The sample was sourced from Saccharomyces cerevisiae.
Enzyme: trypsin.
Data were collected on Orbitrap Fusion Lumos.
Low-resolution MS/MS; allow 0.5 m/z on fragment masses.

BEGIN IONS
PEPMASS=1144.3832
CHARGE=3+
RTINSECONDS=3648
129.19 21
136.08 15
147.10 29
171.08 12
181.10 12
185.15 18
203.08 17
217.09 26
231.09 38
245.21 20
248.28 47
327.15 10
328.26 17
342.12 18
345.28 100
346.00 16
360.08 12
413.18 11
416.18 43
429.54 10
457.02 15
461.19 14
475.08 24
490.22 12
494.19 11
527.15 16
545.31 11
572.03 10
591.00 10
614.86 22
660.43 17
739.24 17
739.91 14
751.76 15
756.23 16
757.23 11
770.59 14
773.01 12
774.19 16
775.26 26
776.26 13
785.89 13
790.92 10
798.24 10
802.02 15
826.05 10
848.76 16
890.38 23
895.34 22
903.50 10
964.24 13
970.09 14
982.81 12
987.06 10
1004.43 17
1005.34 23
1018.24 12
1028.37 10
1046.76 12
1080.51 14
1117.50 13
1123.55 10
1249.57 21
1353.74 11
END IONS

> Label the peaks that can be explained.
* 147.10 = y1 +K
* 248.28 = y2 +T
* 345.28 = y3 +P
* 416.18 = y4 +A
* 545.31 = y5 +E
* 660.43 = y6 +D
* 775.26 = y7 +D
* 890.38 = y8 +D
* 1005.34 = y9 +D
* 1249.57 = y11 +DE
* 245.21 = b2 +DE
* 774.19 = b7
* 903.50 = b8 +E
* 1018.24 = b9 +D
* 129.19 = y1-H2O
* 231.09 = y2-NH3
* 327.15 = y3-H2O
* 328.26 = y3-NH3
* 1117.50 = y10-NH3
* 756.23 = b7-H2O
* 217.09 = a2
* 776.26 = y7 isotope

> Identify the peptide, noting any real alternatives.
DEGDNKDEDDDEDDDDDDDDEDDDDEAPTK (confident, 98%)

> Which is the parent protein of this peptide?
Transcription elongation factor SPT5 (SPT5, P27692), residues 142 to 171.

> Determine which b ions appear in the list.
b2, b7, b8 and b9.

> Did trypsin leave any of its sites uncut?
The missed-cleavage count is 1, with no cut after K6.